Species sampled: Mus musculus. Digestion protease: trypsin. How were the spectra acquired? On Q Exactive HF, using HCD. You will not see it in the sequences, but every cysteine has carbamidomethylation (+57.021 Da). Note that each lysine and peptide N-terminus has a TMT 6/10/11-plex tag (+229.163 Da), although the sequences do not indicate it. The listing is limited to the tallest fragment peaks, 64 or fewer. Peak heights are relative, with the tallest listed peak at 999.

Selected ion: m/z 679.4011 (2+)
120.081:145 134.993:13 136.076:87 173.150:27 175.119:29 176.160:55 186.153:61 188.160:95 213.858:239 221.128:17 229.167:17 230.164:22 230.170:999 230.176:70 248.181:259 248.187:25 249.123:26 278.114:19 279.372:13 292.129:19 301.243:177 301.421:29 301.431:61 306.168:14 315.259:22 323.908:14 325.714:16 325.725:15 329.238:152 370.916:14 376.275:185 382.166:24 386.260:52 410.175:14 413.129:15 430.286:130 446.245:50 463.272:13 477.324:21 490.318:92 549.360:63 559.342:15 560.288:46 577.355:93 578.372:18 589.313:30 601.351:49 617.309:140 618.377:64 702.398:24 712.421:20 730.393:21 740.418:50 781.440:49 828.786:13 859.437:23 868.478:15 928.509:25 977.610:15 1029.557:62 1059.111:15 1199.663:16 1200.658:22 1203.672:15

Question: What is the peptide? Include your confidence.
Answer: VTFYQNK 0.99

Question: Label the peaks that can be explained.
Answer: y1 at 376.275, y2 at 490.318, y3 at 618.377, y4 at 781.440, y5 at 928.509, y6 at 1029.557, b1 at 329.238, b2 at 430.286, b3 at 577.355, b4 at 740.418, b5 at 868.478, y3-NH3 at 601.351, b3-H2O at 559.342, a1 at 301.243, a3 at 549.360, a4 at 712.421, F immonium at 120.081, Y immonium at 136.076, tag ion at 230.170

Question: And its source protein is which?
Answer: FAST kinase domain-containing protein 5, mitochondrial (Fastkd5, Q7TMV3), residues 150 to 156 (other genes whose proteins hold it: 1).